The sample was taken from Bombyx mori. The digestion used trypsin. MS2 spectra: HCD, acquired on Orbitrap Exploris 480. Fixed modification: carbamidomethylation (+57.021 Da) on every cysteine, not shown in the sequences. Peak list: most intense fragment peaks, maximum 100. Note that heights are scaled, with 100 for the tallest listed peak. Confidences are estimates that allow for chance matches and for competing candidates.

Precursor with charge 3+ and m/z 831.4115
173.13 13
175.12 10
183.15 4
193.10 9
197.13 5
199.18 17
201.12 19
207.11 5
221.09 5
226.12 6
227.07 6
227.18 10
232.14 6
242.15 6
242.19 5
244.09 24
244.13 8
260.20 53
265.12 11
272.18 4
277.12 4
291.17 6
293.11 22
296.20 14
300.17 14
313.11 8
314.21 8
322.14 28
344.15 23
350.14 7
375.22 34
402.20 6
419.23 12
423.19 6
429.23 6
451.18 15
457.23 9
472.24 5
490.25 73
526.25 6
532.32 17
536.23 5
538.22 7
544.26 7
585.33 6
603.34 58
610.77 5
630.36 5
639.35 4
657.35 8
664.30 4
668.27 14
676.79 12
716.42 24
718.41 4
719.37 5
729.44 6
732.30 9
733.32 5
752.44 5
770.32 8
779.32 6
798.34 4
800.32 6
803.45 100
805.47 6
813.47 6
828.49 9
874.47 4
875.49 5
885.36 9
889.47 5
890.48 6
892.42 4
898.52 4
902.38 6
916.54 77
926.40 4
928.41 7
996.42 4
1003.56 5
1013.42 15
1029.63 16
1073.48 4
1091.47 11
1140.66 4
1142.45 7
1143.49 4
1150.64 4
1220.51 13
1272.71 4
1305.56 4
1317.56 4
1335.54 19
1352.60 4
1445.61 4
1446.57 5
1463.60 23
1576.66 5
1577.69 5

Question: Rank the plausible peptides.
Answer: TGYESFDKYEDQIISIIN(deam)DLK
Estimated probability: 0.99
Also possible: none

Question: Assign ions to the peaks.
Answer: 803.45 is y7, 916.54 is y8, 490.25 is y4, 603.34 is y5, 260.20 is y2, 375.22 is y3, 322.14 is b3, 244.09 is internal DQ, 716.42 is y6, 1463.60 is b12, 344.15 is internal IN(deam)D, 293.11 is internal YE, 201.12 is internal IS, 1335.54 is b11, 199.18 is internal II-CO, 1029.63 is y9, 451.18 is b4, 296.20 is internal IIS-H2O, 668.27 is b11 2+, 173.13 is internal IS-CO, 1220.51 is b10, 1091.47 is b9, 265.12 is internal YE-CO, 227.18 is internal II, 732.30 is b12 2+, 457.23 is internal IIN(deam)D, 193.10 is internal GY-CO, 244.13 is internal DK, 314.21 is internal IIS, 538.22 is b5, 928.41 is b8, 350.14 is internal GYE, 242.15 is internal QI, 800.32 is b7, 585.33 is y5-H2O, 429.23 is internal SIIN(deam), 423.19 is a4, 1446.57 is b12-NH3, 242.19 is y2-H2O, 221.09 is internal GY, 472.24 is y4-H2O, 610.77 is b10 2+, 1140.66 is y10-NH3, 898.52 is y8-H2O, 1272.71 is y11

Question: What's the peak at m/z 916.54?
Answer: The signal at m/z 916.54 corresponds to y8, namely the last 8 residues (ISIINDLK), charge 1+.

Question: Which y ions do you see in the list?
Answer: y2, y3, y4, y5, y6, y7, y8, y9 and y11.

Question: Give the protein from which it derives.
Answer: Apolipophorins (A0A8R2AHC4), residues 3105 to 3125; number of other genes with the same peptide: 2.